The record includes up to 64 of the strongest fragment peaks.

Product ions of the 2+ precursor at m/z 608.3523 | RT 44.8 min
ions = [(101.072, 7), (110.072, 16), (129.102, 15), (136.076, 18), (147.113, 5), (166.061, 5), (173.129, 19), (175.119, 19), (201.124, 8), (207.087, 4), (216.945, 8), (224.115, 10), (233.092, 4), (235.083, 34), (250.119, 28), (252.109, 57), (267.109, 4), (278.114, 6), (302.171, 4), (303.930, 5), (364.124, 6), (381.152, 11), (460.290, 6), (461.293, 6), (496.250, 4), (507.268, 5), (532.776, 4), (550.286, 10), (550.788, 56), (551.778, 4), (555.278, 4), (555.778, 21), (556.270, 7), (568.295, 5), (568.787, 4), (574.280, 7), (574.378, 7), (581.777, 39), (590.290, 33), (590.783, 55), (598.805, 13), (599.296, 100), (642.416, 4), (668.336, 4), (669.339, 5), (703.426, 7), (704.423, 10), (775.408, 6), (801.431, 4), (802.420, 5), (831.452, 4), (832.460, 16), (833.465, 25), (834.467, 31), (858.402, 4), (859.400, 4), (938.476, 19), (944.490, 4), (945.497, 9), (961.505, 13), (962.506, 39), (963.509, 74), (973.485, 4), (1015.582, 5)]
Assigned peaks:
574.280: y5
801.431: y7
1015.582: y9
201.124: b2
302.171: b3
642.416: b6
556.270: y5-H2O
173.129: a2
Ranking: {"TVTIKVPEKNS": "good"}
PTMs: none
Chemical formula: C53H94N14O18
Calculated mass: 1214.6871 Da
Precursor mass error: +2.5 ppm
Backbone bonds with an ion: 4 of 10
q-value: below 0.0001
Measured neutral mass: 1214.690 Da

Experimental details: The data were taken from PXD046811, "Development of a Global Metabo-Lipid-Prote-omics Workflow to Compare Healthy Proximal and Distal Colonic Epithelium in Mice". Source species: Mus musculus. Proteins were cut into peptides with trypsin. Mass spectrometer: Q Exactive HF-X. Fragmentation method: HCD.